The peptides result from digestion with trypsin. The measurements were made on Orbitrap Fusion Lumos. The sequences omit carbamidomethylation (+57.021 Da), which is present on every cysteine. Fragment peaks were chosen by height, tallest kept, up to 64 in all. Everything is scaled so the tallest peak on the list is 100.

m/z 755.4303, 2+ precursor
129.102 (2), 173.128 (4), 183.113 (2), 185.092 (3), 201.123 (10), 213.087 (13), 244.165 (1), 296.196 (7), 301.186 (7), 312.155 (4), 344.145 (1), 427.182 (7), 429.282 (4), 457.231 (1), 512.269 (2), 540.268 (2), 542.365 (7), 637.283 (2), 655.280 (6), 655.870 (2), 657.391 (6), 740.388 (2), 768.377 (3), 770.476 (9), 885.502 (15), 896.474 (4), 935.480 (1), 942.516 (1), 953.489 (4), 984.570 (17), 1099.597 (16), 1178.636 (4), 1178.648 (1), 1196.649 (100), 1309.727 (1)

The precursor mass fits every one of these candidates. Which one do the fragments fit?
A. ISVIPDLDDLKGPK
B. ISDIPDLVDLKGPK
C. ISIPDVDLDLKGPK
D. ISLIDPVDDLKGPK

C
The b and y ion matches total 8 for A, 8 for B, 13 for C and 8 for D.

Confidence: 99%
Assigned peaks: 1196.649 is y11, 984.570 is y9, 1099.597 is y10, 885.502 is y8, 213.087 is int. PD, 201.123 is b2, 770.476 is y7, 542.365 is y5, 301.186 is y3, 427.182 is int. PDVD, 296.196 is b3-H2O, 657.391 is y6, 429.282 is y4, 312.155 is int. PDV, 1178.636 is y11-H2O, 173.128 is a2, 185.092 is int. PD-CO, 183.113 is b2-H2O, 540.268 is int. PDVDL, 740.388 is b7, 129.102 is y1-H2O, 244.165 is y2, 344.145 is int. DLD, 1309.727 is y12, 457.231 is int. DLDL